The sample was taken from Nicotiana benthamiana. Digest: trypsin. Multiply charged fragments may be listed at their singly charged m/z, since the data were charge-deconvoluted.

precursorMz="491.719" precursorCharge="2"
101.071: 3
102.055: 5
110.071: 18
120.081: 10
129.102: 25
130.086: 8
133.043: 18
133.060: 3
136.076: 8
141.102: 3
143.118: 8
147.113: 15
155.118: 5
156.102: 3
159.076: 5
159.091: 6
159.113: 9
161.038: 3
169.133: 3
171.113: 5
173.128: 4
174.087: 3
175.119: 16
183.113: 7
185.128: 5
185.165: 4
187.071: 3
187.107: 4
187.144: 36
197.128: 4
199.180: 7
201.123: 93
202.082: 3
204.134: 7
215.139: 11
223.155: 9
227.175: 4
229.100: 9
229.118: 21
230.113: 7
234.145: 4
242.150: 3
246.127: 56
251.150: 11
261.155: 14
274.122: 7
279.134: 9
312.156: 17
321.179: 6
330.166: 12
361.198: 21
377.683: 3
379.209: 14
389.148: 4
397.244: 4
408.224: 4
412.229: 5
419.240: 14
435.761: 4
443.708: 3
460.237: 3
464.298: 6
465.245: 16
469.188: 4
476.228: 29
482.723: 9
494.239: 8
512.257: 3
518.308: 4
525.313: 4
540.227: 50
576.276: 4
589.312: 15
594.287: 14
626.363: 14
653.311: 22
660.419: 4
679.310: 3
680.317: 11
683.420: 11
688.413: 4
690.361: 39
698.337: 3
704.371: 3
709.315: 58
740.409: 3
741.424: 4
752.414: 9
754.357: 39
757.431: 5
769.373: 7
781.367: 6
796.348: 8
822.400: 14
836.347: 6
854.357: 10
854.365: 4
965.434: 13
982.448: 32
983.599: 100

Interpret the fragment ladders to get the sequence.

The neutral mass calculated from the precursor m/z 491.719 and charge 2+ is 981.423 Da.

Series: y; read from: C-terminus; start: water plus a proton (19.018):
y1 147.113: +128.095 = K
y2 204.134: +57.021 = G
y3 261.155: +57.021 = G
y4 408.224: +147.069 = F
y5 465.245: +57.021 = G
y6 594.287: +129.042 = E
y7 709.315: +115.028 = D
y8 822.400: +113.085 = L/I
Mass difference, last y ion to MH+: 160.03 = C(+57.02)

The b-ion series, read from the N-terminus, with a start of 1.007 (one proton):
b2 274.122: +273.115 = a mass that would fit C(+57.02) + L/I, or S + W
b3 389.148: +115.026 = D

The peptide that matches is C(cam)LDEGFGGK, with a calculated mass of 981.423 Da. The steps do not tell L from I, so the letters chosen there are not shown by the ladders.

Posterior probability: 0.99
Assignments: 102.055 is imm. E; 120.081 is imm. F; 129.102 is y1-H2O; 130.086 is y1-NH3; 133.043 is a1; 147.113 is y1; 187.107 is y2-NH3; 204.134 is y2; 246.127 is a2; 261.155 is y3; 274.122 is b2; 389.148 is b3; 408.224 is y4; 465.245 is y5; 576.276 is y6-H2O; 594.287 is y6; 709.315 is y7; 822.400 is y8